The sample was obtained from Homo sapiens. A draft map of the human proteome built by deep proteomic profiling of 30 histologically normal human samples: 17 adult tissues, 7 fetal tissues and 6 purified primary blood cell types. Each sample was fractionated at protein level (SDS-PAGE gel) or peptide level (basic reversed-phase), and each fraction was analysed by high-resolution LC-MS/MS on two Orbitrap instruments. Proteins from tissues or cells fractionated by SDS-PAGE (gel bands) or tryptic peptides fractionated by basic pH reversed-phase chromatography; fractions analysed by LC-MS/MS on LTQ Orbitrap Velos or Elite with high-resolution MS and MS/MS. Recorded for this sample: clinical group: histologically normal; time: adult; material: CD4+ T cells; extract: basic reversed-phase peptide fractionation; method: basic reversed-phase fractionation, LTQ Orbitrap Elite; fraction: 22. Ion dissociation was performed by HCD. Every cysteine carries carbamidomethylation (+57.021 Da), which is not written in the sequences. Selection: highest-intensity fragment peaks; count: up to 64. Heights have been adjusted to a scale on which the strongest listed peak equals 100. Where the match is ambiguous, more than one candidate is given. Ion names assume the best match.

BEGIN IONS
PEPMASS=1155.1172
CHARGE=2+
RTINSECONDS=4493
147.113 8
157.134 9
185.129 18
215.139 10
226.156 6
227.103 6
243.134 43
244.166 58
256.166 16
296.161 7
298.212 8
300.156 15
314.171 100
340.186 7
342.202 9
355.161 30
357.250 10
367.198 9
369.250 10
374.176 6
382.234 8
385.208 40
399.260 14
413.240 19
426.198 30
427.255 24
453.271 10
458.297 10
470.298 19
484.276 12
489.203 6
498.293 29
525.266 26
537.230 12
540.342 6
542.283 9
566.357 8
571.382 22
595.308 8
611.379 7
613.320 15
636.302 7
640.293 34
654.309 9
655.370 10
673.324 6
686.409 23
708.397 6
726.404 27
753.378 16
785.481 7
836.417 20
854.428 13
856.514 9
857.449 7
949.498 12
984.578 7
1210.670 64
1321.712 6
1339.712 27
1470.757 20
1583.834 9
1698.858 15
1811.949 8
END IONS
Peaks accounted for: 147.113 [y1], 244.166 [y2], 357.250 [y3], 458.297 [y4], 571.382 [y5], 686.409 [y6], 785.481 [y7], 856.514 [y8], 984.578 [y9], 1210.670 [y11], 1339.712 [y12], 1470.757 [y13], 1583.834 [y14], 1698.858 [y15], 1811.949 [y16], 243.134 [b2], 314.171 [b3], 427.255 [b4], 498.293 [b5], 611.379 [b6], 726.404 [b7], 226.156 [y2-H2O], 1321.712 [y12-H2O], 296.161 [b3-H2O], 708.397 [b7-H2O], 215.139 [a2], 399.260 [a4], 470.298 [a5], 157.134 [int(AL-CO)], 185.129 [int(AL)], 227.103 [int(EP)], 256.166 [int(ALA)], 298.212 [int(LAL)], 300.156 [int(ALD)], 342.202 [int(LDL)], 355.161 [int(PEQ)], 369.250 [int(ALAL)], 374.176 [int(LME)], 385.208 [int(EALA)], 413.240 [int(LALD)], 426.198 [int(PEQA)], 489.203 [int(DLME)], 525.266 [int(PEQAV)], 640.293 [int(PEQAVD)]
Call: LEALALDLMEPEQAVDLTLPK
Posterior probability: 0.99
Bond coverage: 18 of 20
Protein: X-ray repair cross-complementing protein 6 (XRCC6, P12956)
Position in protein: 490-510
Protein's organism: Homo sapiens
Precursor neutral mass: 2308.220 Da
Residues whose order the peaks leave open: L1-E2, P11-E12